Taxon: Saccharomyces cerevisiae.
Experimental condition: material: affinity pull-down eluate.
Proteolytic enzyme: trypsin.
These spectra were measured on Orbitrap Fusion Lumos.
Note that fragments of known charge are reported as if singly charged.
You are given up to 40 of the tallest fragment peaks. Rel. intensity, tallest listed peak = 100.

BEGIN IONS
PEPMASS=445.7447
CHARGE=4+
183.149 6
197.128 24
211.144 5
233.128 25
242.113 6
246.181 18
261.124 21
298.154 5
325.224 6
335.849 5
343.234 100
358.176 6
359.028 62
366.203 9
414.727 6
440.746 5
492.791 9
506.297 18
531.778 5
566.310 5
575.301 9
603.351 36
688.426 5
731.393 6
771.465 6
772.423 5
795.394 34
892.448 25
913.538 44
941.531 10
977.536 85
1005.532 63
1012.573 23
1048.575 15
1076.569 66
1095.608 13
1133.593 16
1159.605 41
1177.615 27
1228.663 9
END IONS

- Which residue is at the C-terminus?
  That is lysine (K).

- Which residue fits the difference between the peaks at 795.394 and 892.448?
  The match is proline (P): gap 97.054, residue mass 97.053.

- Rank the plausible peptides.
  PGSM(ox)HLRPIATPYPVK (very high, 98%)

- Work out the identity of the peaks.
  m/z 246.181: y2
m/z 343.234: y3
m/z 506.297: y4
m/z 603.351: y5
m/z 242.113: b3
m/z 795.394: b7
m/z 892.448: b8
m/z 298.154: b8+++
m/z 1005.532: b9
m/z 335.849: b9+++
m/z 1076.569: b10
m/z 1177.615: b11
m/z 325.224: y3-H2O
m/z 731.393: b7-CH4SO
m/z 941.531: b9-CH4SO
m/z 1012.573: b10-CH4SO
m/z 1159.605: b11-H2O
m/z 977.536: a9
m/z 1048.575: a10
m/z 183.149: internal-PI-CO
m/z 197.128: internal-PV
m/z 211.144: internal-PI
m/z 233.128: internal-PY-CO
m/z 261.124: internal-PY
m/z 358.176: internal-PYP

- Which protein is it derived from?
  Acetyl-CoA carboxylase (ACC1, Q00955), residues 1475 to 1490.

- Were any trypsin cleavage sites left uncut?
  No missed cleavages.